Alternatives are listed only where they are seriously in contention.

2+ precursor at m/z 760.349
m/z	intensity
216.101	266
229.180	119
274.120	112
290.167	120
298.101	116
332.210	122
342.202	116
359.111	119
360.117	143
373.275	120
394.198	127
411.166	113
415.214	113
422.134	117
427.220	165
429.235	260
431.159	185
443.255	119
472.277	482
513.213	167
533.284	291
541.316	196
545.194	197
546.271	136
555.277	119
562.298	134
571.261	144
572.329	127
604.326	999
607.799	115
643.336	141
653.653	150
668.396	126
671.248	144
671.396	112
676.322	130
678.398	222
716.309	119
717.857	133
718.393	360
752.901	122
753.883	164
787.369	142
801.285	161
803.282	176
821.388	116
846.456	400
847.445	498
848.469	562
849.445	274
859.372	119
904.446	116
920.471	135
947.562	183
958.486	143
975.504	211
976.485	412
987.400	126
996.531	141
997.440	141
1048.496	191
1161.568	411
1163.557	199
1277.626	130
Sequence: NEDWEEIASADLK (confident)
Chemical formula: C65H98N16O26
Theoretical neutral mass: 1518.6838 Da
Cleavages seen: 6 of 12
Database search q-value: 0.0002
Measured neutral mass: 1518.683 Da
Peak annotations:
ion	m/z
a2	216.101
b3	359.111
y8-NH3++	415.214
y4-NH3	429.235
y5	533.284
b4	545.194
y6	604.326
b6	803.282
y8	846.456
y9-NH3	958.486
y9	975.504
b8	987.400
y10	1161.568

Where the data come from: This one is from Mus musculus. Proteins were subjected to digestion with trypsin. Measured on timsTOF Pro. Peaks come from MaxQuant's processed lists, in which most multiply charged fragments are given as 1+.